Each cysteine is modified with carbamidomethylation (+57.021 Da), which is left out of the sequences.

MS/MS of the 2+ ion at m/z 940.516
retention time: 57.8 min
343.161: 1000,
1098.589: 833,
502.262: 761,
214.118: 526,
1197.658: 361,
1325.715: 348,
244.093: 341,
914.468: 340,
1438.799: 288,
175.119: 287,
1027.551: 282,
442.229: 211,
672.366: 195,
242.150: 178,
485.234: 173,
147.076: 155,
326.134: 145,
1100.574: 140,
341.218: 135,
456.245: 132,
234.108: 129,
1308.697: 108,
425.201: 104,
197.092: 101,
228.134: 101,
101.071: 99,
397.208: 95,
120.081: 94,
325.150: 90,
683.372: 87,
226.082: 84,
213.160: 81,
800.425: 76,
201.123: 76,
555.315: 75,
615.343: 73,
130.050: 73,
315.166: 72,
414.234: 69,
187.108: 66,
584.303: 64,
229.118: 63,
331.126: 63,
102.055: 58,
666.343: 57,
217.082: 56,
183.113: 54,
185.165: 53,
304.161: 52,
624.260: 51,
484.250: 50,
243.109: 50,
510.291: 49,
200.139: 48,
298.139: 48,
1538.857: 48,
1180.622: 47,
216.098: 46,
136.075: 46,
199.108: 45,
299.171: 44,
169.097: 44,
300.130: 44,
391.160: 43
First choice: VNEVLQVAINQGLPTER
Estimated confidence: 99%
Modified residues: none; Elemental formula: C81H138N24O27; Calculated monoisotopic mass: 1879.0163 Da; Intensity explained: 87%; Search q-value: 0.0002; Measured neutral mass: 1879.017 Da; Stretches of unproven order: V1-N2, P14-T15
Assigned peaks:
101.071,Q immonium
102.055,E immonium
175.119,y1
185.165,VL-CO internal
197.092,b2-NH3
199.108,PT internal
200.139,QV-CO internal
201.123,EV-CO internal
213.160,VL internal
214.118,b2
216.098,NE-CO internal
226.082,NE-H2O internal
228.134,QV internal
229.118,EV internal
242.150,LQ internal
243.109,NQ internal
244.093,NE internal
299.171,QVA internal
300.130,NQG internal
304.161,y2
315.166,a3
325.150,b3-H2O
326.134,b3-NH3
341.218,VLQ internal
343.161,b3
414.234,a4
425.201,b4-NH3
442.229,b4
456.245,NEVL internal
484.250,y4-H2O
485.234,y4-NH3
502.262,y4
555.315,b5
615.343,y5
666.343,b6-NH3
672.366,y6
683.372,b6
800.425,y7
914.468,y8
1027.551,y9
1098.589,y10
1180.622,y11-NH3
1197.658,y11
1308.697,y12-NH3
1325.715,y12
1438.799,y13

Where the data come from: The sample was obtained from Synechococcus elongatus PCC 7942 = FACHB-805. The sample: strain: PCC 7942; material: isolated thylakoid membranes; genotype: wild type; medium: BG11; treatment: growth light (40 µmol photons m-2 s-1); time: 14 days. Enzyme: trypsin. Data were collected on Q Exactive.